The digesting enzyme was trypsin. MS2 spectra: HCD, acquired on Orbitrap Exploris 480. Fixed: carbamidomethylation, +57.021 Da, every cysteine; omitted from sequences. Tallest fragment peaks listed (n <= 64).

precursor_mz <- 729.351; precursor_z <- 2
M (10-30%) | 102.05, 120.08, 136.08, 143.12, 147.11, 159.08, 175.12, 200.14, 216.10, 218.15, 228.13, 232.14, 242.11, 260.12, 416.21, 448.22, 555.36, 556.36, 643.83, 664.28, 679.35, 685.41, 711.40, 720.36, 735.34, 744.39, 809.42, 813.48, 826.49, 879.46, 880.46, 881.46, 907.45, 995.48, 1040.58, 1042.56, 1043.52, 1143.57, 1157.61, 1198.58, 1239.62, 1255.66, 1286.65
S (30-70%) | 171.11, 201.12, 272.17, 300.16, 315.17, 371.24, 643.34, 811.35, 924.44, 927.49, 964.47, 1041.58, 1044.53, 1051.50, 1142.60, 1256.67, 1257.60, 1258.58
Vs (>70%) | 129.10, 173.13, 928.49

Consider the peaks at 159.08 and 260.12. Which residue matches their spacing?
The separation is 101.04, consistent with threonine (T) at residue mass 101.05.

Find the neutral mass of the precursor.
Neutral mass: 1456.687 Da; formula: (m/z − 1.00728) × 2.

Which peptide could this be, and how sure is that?
TGTFSGYTPEELR
Certainty: almost certain, 99%

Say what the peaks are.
[(102.05, "immonium E"), (120.08, "immonium F"), (136.08, "immonium Y"), (159.08, "b2"), (175.12, "y1"), (242.11, "b3-H2O"), (260.12, "b3"), (643.34, "y5"), (744.39, "y6"), (907.45, "y7"), (964.47, "y8"), (1051.50, "y9"), (1198.58, "y10")]

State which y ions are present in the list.
y1, y5, y6, y7, y8, y9 and y10.

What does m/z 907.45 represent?
The peak at m/z 907.45 is y7: the last 7 residues (YTPEELR), charge 1+.